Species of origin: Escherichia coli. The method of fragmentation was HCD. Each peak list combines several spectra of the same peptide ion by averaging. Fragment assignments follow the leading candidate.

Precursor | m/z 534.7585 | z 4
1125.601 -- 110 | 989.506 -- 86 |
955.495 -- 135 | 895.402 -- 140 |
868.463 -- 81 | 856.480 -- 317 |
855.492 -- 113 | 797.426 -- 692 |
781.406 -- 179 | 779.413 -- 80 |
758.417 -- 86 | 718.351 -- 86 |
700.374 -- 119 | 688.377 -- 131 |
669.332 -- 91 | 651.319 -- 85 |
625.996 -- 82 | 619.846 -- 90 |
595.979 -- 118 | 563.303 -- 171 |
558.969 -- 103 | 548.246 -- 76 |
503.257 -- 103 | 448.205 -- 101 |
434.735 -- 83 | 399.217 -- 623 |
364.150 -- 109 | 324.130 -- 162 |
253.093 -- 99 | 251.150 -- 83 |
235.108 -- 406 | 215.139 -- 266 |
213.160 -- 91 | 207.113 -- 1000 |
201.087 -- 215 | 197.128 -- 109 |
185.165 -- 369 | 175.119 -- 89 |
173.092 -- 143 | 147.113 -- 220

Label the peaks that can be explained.
  147.11 y1
  173.09 int. AE-CO
  201.09 int. AE
  207.11 a2
  235.11 b2
  251.15 int. HL
  253.09 int. DH
  324.13 int. ADH
  364.15 b3
  399.22 y8-H3PO4^2+
  434.74 y9-H3PO4^2+
  448.21 y8^2+
  563.30 y12-H3PO4^2+
  619.85 y13-H3PO4^2+
  688.38 y14-H3PO4^2+
  700.37 y7-H3PO4
  781.41 y16-H3PO4^2+
  797.43 y8-H3PO4
  868.46 y9-H3PO4
  895.40 y8
  955.50 y10-H3PO4
  1125.60 y12-H3PO4

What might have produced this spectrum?
- YAEIADHLGLSAPGDRT(+79.97)AAK (99%)

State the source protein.
Bifunctional aldehyde-alcohol dehydrogenase AdhE (adhE, P0A9Q7), residues 775 to 794.